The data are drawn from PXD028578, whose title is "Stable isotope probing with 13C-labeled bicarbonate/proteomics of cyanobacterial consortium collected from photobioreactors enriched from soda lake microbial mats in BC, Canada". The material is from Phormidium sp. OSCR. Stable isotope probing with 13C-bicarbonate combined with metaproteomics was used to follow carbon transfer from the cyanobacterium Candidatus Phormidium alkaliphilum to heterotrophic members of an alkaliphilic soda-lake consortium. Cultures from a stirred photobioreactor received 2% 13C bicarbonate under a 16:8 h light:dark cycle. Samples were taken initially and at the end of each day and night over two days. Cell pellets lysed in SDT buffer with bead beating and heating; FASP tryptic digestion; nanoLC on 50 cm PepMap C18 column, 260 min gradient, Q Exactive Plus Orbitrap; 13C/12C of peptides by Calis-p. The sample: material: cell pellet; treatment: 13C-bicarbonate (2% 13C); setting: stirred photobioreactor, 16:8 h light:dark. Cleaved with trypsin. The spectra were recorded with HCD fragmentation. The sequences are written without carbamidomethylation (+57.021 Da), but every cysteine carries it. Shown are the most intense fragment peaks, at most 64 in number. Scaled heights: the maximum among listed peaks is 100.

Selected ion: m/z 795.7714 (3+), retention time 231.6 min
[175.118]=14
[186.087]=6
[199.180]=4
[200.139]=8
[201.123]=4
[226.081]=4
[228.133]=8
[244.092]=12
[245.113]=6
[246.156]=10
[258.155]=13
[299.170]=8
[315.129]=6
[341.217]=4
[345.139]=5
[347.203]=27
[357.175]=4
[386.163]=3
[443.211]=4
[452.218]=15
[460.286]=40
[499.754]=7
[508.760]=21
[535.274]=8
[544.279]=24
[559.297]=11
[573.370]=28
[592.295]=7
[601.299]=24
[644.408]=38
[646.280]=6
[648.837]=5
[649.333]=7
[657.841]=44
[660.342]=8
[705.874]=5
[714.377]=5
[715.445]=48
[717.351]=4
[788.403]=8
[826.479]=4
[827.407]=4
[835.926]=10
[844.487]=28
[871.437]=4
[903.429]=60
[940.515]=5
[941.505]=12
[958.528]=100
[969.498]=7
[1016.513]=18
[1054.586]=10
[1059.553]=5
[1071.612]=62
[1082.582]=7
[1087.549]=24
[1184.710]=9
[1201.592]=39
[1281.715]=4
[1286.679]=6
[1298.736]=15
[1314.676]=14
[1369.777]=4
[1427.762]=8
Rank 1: RTPGFTGADLANLLNEAAILTAR [99%]
PTMs: none
Mass error: +4.7 ppm
Backbone bonds with an ion: 18 of 22
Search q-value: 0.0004
Residues the ladder does not order: R1-T2, P3-F5, G7-A8
Fragment annotation:
* 958.528 = y9
* 1071.612 = y10
* 903.429 = b9
* 715.445 = y7
* 657.841 = b13^2
* 460.286 = y4
* 1201.592 = b12
* 644.408 = y6
* 844.487 = y8
* 573.370 = y5
* 347.203 = y3
* 601.299 = b12^2
* 1087.549 = b11
* 544.279 = b11^2
* 508.760 = b10^2
* 1016.513 = b10
* 452.218 = b9^2
* 1298.736 = y12
* 1314.676 = b13
* 175.118 = y1
* 258.155 = b2
* 244.092 = int(NE)
* 941.505 = y9-17
* 559.297 = b5
* 1054.586 = y10-17
* 835.926 = b16^2
* 246.156 = y2
* 1427.762 = b14
* 228.133 = int(NL)
* 788.403 = b8
* 535.274 = b11-18^2
* 200.139 = int(NL-28)
* 660.342 = b6
* 299.170 = int(LAN)
* 499.754 = b10-18^2
* 649.333 = b13-17^2
* 592.295 = b12-18^2
* 1286.679 = a13
* 186.087 = int(AN)
* 315.129 = int(NEA)
* 345.139 = int(TGAD)
* 940.515 = y9-18
* 648.837 = b13-18^2
* 705.874 = b14-17^2
* 1059.553 = a11
* 714.377 = b14^2
* 1369.777 = y13
* 443.211 = b9-18^2
* 826.479 = y8-18
* 1281.715 = y12-17
* 871.437 = b17^2
* 357.175 = int(LNE)
* 827.407 = b16-17^2
* 226.081 = int(NE-18)
* 341.217 = int(NLL)
* 386.163 = int(NEAA)